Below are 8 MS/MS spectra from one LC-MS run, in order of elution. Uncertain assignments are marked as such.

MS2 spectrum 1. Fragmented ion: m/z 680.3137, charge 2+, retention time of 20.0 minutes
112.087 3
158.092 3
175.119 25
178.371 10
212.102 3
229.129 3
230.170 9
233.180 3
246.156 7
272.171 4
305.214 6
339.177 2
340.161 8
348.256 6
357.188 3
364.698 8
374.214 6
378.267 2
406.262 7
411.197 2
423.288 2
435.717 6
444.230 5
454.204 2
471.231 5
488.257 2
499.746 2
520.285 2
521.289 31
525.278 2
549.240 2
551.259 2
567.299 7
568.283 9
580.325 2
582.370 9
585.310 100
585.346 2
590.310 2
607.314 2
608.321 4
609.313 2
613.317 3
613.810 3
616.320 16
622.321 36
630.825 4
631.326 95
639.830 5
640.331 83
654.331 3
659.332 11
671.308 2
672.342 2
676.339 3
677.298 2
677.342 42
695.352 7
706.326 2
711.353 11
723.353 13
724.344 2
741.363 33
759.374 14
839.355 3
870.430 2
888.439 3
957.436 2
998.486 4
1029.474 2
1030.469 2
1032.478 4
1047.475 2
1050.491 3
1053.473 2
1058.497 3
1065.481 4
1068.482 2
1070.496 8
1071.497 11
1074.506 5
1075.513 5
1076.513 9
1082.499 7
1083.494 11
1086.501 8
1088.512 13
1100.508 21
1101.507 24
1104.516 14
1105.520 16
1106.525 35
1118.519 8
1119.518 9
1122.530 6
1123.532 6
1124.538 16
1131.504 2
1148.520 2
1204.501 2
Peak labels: imm. R-NH3 = 112.087, y1-NH3+ = 158.092, y1+ = 175.119, y2-NH3+ = 229.129, y2+ = 246.156, cleaved tag = 305.214, PNQ internal = 340.161, y3-NH3+ = 357.188, y3+ = 374.214, a1+ = 378.267, b1+ = 406.262, PNQA internal = 411.197, y4-NH3+ = 471.231, y4+ = 488.257, b2+ = 521.289, y5-NH3+ = 568.283, a3+ = 580.325, y5+ = 585.310, b3-H2O+ = 590.310, b3+ = 608.321, precursor-H3PO4++ = 631.326, y6-H3PO4+ = 654.331, precursor-H2O++ = 671.308, b4-H3PO4+ = 677.342, y7-H3PO4+ = 741.363, b6-H3PO4+ = 888.439
Call: [TMTpro]-TDSS[Phospho]PNQAR - 95%
Bond coverage: 8 of 8

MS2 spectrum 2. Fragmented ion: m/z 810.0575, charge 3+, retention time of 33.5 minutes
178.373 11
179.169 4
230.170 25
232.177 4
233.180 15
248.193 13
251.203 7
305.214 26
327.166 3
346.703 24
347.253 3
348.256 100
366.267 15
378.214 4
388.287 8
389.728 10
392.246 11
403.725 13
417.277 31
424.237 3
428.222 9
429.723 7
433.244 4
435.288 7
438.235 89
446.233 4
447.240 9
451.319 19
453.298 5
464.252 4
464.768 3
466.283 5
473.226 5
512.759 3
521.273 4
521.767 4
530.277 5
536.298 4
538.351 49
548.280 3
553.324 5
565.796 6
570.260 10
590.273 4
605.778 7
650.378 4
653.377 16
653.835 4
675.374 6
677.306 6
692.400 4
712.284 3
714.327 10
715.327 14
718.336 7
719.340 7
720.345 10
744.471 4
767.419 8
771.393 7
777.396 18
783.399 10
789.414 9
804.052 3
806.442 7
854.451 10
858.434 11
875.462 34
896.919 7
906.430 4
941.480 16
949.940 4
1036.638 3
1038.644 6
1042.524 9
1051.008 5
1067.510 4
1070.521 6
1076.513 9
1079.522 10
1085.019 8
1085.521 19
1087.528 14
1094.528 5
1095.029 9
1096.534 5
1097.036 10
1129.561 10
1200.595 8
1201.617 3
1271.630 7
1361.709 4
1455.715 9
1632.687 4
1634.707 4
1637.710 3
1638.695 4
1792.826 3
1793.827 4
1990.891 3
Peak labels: cleaved tag = 305.214, PSAA internal = 327.166, b4++ = 346.703, b1+ = 392.246, b5++ = 403.725, b6-H3PO4++ = 438.235, y1+ = 451.319, y7-H2O++ = 512.759, y7++ = 521.767, b8-H3PO4++ = 530.277, b3+ = 536.298, y2+ = 538.351, b9-H3PO4++ = 565.796, b8-H2O++ = 570.260, b9-H2O++ = 605.778, y3+ = 653.377, b4-NH3+ = 675.374, b4+ = 692.400, y4+ = 767.419, precursor-H3PO4+++ = 777.396, b5-NH3+ = 789.414, precursor-H2O+++ = 804.052, b5+ = 806.442, y5+ = 854.451, b6-H3PO4+ = 875.462, b16-H3PO4++ = 896.919, y6+ = 941.480, y7+ = 1042.524, y8+ = 1129.561, y9+ = 1200.595, b10-H3PO4+ = 1201.617, y10+ = 1271.630, y12+ = 1455.715, b16-H3PO4+ = 1792.826, b16-H3PO4+ 13C = 1793.827
Call: [TMTpro]-SSGRNS[Phospho]PSAASTSSNDSK[TMTpro] - 98%
Bond coverage: 15 of 17

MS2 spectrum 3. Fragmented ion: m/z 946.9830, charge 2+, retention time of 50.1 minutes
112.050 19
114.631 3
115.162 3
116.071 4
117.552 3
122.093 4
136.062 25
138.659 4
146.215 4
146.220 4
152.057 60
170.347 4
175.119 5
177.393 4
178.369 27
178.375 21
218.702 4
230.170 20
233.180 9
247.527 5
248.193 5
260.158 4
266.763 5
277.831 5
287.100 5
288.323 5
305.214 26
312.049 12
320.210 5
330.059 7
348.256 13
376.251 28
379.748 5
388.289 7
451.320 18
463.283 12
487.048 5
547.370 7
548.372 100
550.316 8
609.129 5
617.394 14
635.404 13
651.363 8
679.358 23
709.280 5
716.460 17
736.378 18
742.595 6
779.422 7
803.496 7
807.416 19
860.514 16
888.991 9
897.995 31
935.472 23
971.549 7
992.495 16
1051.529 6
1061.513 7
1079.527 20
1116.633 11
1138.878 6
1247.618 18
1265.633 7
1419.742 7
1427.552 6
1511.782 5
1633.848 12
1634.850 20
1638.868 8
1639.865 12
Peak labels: cleaved tag = 305.214, a1+ = 348.256, b1+ = 376.251, y1+ = 451.320, b2+ = 463.283, y2+ = 548.372, b3+ = 550.316, y3-H3PO4+ = 617.394, a4+ = 651.363, b4+ = 679.358, y4-H3PO4+ = 716.460, b5+ = 736.378, a6+ = 779.422, y5-H3PO4+ = 803.496, b6+ = 807.416, y6-H3PO4+ = 860.514, precursor-H3PO4++ = 897.995, b7+ = 935.472, b8+ = 992.495, a9+ = 1051.529, b9-H2O+ = 1061.513, b9+ = 1079.527, y9-H3PO4+ = 1116.633, b11-H3PO4+ = 1247.618, y12-H3PO4+ = 1419.742
Call: [TMTpro]-ASSEGAQGSVS[Phospho]PK[TMTpro] - 98%
Bond coverage: 11 of 12

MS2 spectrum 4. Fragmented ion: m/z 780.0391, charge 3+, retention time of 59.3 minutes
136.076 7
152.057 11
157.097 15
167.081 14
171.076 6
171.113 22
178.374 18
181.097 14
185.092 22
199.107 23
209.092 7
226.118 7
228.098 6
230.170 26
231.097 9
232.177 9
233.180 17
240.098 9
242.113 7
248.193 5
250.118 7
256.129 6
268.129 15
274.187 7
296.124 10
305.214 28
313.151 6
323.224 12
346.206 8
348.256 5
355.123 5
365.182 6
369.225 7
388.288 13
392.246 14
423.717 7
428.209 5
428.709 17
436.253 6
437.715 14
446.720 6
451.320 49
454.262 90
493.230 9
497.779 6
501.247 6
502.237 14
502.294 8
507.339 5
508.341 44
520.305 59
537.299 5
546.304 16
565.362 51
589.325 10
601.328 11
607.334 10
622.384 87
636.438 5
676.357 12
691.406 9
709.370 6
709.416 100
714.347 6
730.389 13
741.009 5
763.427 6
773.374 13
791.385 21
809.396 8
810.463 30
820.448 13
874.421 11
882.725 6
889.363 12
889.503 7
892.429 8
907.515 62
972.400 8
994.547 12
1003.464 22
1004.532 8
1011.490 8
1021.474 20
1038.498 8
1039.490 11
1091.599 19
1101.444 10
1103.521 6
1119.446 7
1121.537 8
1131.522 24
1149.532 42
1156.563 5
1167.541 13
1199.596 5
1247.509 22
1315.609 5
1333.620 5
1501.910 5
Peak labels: PS-CO internal = 157.097, PS-H2O internal = 167.081, PT-CO internal = 171.113, PT-H2O internal = 181.097, PS internal = 185.092, PT internal = 199.107, QP internal = 226.118, TE internal = 231.097, cleaved tag = 305.214, QPS internal = 313.151, y5-H2O++ = 346.206, b1+ = 392.246, y1+ = 451.320, y7++ = 454.262, y8++ = 497.779, b2-H2O+ = 502.294, y2+ = 508.341, b2+ = 520.305, y9-H2O++ = 537.299, y9++ = 546.304, y3+ = 565.362, b3-H2O+ = 589.325, y10-H2O++ = 601.328, b3+ = 607.334, y4+ = 622.384, b4-H3PO4+ = 676.357, y5-H2O+ = 691.406, y5+ = 709.416, b5-H3PO4+ = 791.385, y6+ = 810.463, b5+ = 889.363, y7-H2O+ = 889.503, b6-H3PO4+ = 892.429, y7+ = 907.515, b6-H2O+ = 972.400, y8+ = 994.547, b7-H3PO4+ = 1021.474, y9+ = 1091.599, b7-H2O+ = 1101.444, b7+ = 1119.446, b8-H3PO4+ = 1149.532, b8+ = 1247.509, b10-H3PO4+ = 1333.620
Call: [TMTpro]-SQSS[Phospho]DTEQPSPTSGGGK[TMTpro] - 90%; or [TMTpro]-SQS[Phospho]SDTEQPSPTSGGGK[TMTpro] - 10%
The doubt is over which residue is modified.
Bond coverage: 14 of 16

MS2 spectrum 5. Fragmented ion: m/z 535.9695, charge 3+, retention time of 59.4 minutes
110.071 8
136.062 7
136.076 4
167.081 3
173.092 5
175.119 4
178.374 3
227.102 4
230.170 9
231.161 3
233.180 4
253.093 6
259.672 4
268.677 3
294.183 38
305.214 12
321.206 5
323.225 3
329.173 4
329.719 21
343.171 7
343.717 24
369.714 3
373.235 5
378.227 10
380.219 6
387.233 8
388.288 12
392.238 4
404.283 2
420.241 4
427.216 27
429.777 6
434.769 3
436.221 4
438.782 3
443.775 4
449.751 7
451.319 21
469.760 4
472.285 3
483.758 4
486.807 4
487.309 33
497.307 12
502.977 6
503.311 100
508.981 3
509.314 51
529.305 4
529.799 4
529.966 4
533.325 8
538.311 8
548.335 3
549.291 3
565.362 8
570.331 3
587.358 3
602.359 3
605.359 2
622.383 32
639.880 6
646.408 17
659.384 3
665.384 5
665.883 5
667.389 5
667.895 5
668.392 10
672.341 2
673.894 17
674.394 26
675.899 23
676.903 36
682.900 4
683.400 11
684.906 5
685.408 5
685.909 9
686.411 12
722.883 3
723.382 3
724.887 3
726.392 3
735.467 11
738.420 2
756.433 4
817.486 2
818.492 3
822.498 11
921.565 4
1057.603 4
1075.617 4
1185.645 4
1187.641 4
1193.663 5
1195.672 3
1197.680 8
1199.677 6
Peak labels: b1++ = 231.161, b2++ = 259.672, b3-H3PO4++ = 294.183, cleaved tag = 305.214, b3++ = 343.171, b4-H3PO4++ = 343.717, b5-H3PO4++ = 387.233, b5-H2O++ = 427.216, b5++ = 436.221, b6-H3PO4++ = 443.775, y1+ = 451.319, b7-H3PO4++ = 472.285, b6-H2O++ = 483.758, precursor-H3PO4+++ = 503.311, b8-H3PO4++ = 529.305, precursor-H2O+++ = 529.966, y2-NH3+ = 548.335, y2+ = 565.362, b3-H3PO4+ = 587.358, y3-NH3+ = 605.359, y3+ = 622.383, y4+ = 735.467, y5+ = 822.498, y6+ = 921.565, b8-H3PO4+ = 1057.603
Call: [TMTpro]-RGS[Phospho]VSLGNK[TMTpro] - 99%
Bond coverage: 8 of 8

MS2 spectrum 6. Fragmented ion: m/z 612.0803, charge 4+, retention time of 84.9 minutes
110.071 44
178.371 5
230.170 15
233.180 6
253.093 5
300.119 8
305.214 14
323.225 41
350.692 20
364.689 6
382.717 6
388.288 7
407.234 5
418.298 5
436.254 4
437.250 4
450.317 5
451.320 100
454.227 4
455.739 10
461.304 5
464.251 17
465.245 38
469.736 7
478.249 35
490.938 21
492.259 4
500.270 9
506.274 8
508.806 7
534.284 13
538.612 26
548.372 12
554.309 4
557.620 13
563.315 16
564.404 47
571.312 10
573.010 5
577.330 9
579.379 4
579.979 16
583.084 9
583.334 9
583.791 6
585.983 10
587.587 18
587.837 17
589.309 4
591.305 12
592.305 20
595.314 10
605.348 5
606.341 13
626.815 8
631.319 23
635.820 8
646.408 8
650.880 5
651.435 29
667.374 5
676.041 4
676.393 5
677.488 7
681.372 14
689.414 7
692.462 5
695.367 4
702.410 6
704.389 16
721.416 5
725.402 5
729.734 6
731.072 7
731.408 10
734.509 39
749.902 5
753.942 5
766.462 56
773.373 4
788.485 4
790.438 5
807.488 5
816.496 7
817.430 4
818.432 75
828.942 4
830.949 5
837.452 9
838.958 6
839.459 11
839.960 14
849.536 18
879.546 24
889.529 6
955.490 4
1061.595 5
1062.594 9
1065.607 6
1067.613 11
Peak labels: imm. H = 110.071, cleaved tag = 305.214, y1+ = 451.320, y6++ = 508.806, y2+ = 564.404, precursor-H3PO4++++ = 587.587, precursor-H3PO4++++ 13C = 587.837, y9++ = 650.880, y3+ = 651.435, y4+ = 766.462, y5+ = 879.546
Call: [TMTpro]-VIT[Phospho]AFNDGLNHLDSLK[TMTpro] - 99%
Bond coverage: 7 of 15

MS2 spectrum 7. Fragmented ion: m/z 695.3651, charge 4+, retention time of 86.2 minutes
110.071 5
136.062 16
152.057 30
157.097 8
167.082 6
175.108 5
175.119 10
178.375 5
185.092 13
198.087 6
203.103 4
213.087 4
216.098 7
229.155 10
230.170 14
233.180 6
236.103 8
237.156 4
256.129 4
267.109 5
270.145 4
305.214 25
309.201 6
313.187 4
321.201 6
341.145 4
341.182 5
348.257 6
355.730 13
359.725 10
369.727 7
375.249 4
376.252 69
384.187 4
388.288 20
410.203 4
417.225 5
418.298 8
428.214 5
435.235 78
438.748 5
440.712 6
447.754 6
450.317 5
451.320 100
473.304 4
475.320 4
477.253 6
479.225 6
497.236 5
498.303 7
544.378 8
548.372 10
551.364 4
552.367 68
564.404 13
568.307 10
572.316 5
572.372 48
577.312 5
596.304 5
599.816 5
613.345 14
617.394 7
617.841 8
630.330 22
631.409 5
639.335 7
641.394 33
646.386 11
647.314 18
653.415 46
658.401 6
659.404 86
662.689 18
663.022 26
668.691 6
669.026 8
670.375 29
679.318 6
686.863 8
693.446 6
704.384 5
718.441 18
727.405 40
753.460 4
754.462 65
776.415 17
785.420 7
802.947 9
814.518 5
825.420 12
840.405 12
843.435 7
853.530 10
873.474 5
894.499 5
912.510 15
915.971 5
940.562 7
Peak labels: cleaved tag = 305.214, PSGV internal = 341.182, a1+ = 348.257, b1+ = 376.252, PSGVS internal = 428.214, y1+ = 451.320, b2+ = 473.304, a3+ = 544.378, y2+ = 552.367, b3+ = 572.372, a4+ = 631.409, b4-H2O+ = 641.394, y3+ = 653.415, b4+ = 659.404, y4+ = 754.462, y5+ = 853.530, b7-H3PO4+ = 912.510, y6+ = 940.562
Call: [TMTpro]-APVSPSS[Phospho]PSGVSSVNTSVTTTK[TMTpro] - 50%; or [TMTpro]-APVSPS[Phospho]SPSGVSSVNTSVTTTK[TMTpro] - 25%; or [TMTpro]-APVS[Phospho]PSSPSGVSSVNTSVTTTK[TMTpro] - 20%
The doubt is over which residue is modified.

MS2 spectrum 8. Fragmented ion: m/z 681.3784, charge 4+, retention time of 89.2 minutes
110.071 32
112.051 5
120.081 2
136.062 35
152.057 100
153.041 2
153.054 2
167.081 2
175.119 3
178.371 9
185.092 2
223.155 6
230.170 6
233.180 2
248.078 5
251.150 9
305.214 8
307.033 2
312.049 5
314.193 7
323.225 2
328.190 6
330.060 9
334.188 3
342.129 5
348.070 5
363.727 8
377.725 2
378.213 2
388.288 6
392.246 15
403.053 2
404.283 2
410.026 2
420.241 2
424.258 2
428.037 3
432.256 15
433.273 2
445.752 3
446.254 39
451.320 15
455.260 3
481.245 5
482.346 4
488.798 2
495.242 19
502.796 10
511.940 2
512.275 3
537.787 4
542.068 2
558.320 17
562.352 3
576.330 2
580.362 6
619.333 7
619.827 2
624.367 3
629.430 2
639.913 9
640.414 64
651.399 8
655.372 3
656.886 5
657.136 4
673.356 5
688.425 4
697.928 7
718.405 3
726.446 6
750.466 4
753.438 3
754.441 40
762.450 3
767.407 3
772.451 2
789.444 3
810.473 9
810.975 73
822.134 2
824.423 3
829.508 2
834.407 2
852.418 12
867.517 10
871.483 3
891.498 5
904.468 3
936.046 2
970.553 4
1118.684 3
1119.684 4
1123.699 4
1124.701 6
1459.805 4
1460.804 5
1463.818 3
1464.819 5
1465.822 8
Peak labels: imm. H = 110.071, HL-CO internal = 223.155, HL internal = 251.150, cleaved tag = 305.214, PVH internal = 334.188, PED internal = 342.129, b1+ = 392.246, b6-H3PO4++ = 446.254, y1+ = 451.320, b6++ = 495.242, b7-H3PO4++ = 502.796, b3-H3PO4+ = 558.320, y2-H2O+ = 562.352, y2+ = 580.362, y11+++ = 624.367, PK[TMTpro]V internal = 629.430, y6++ = 640.414, y3+ = 651.399, b4-H3PO4+ = 655.372, precursor-H3PO4++++ = 656.886, precursor-H3PO4++++ 13C = 657.136, b10-H3PO4++ = 673.356, y7++ = 697.928, y4+ = 750.466, y8-H2O++ = 753.438, b5-H3PO4+ = 754.441, y8++ = 762.450, y9++ = 810.975, a5+ = 824.423, PK[TMTpro]VAE internal = 829.508, b5-H2O+ = 834.407, b5+ = 852.418, y10++ = 867.517, PEDPK[TMTpro] internal = 871.483, b6-H3PO4+ = 891.498, y11++ = 936.046, PEDPK[TMTpro]V internal = 970.553
Call: [TMTpro]-SPS[Phospho]PVHLPEDPK[TMTpro]VAEK[TMTpro] - 99%
Bond coverage: 11 of 15

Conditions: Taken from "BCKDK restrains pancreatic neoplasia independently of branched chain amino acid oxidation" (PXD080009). Source organism: Mus musculus. Conditions of this sample: material: pancreas tissue; extract: phosphopeptide enrichment (Fe-NTA). The proteins underwent trypsin digestion. The measurements used Orbitrap Fusion Lumos as the mass spectrometer and HCD for fragmentation.